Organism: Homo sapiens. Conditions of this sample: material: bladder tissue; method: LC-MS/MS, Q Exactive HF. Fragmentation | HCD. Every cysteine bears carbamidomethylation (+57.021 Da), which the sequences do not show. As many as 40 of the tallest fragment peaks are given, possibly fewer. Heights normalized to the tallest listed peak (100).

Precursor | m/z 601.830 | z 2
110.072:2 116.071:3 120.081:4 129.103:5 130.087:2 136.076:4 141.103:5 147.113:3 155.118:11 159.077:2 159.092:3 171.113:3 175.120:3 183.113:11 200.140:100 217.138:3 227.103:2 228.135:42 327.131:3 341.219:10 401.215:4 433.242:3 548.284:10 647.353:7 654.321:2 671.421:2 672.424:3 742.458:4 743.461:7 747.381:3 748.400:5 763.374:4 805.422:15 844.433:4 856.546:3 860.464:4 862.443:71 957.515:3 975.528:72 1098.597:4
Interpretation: NILGGTVFREP - very strong
Chemical formula: C54H87N15O16
Calculated monoisotopic mass: 1201.6455 Da
Taxon: Homo sapiens
Precursor neutral mass: 1201.645 Da
Order not fixed by the main ion series: N1-I2, R9-E10
Ions assigned: 116.071 is y1; 120.081 is Imm-F; 159.077 is internal GT; 171.113 is internal LG; 200.140 is a2; 227.103 is y2-H2O; 228.135 is b2; 341.219 is b3; 401.215 is y3; 548.284 is y4; 647.353 is y5; 748.400 is y6; 805.422 is y7; 844.433 is y8-H2O; 862.443 is y8; 957.515 is y9-H2O; 975.528 is y9